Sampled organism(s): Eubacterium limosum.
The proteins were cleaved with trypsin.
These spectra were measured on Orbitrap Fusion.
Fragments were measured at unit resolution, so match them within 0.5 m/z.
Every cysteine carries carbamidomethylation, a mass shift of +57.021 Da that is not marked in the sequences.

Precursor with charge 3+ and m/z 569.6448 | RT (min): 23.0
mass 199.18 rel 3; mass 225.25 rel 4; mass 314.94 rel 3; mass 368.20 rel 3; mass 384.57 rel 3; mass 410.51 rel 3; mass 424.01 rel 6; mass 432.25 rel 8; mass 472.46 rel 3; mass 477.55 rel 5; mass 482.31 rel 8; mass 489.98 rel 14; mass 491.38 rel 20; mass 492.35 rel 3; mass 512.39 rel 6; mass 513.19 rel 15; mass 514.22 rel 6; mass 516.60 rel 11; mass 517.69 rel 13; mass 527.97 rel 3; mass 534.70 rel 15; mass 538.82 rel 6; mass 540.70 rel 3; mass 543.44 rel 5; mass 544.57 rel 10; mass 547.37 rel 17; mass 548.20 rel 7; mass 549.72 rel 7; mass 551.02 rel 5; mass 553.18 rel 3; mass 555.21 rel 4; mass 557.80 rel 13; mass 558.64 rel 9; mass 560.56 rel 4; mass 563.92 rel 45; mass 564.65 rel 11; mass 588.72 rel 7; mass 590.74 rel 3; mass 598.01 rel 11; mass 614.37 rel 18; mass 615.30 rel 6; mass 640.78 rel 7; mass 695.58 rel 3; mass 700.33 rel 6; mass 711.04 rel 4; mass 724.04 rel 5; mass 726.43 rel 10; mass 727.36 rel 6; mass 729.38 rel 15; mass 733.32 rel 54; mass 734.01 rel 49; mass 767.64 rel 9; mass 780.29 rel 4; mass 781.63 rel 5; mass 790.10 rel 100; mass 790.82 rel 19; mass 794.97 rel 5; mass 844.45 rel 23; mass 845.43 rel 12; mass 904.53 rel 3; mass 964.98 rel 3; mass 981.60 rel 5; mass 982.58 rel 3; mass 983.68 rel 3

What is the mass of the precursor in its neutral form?
Using (m/z − 1.00728) × 3, the mass is 1705.913 Da.

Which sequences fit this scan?
KIGQTVVHDDTPQIR (prob. 0.99)

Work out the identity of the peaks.
513.19 y4, 614.37 y5, 729.38 y6, 844.45 y7, 981.60 y8, 491.38 y8(2+), 540.70 y9(2+), 640.78 y11(2+), 733.32 y13(2+), 790.10 y14(2+), 726.43 b7, 432.25 b8(2+), 489.98 b9(2+), 547.37 b10(2+), 598.01 b11(2+), 563.92 p-H2O(3+), 514.22 y4 iso1, 615.30 y5 iso1, 727.36 b7 iso1, 845.43 y7 iso1, 982.58 y8 iso1

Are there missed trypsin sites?
1, on the C-terminal side of K1.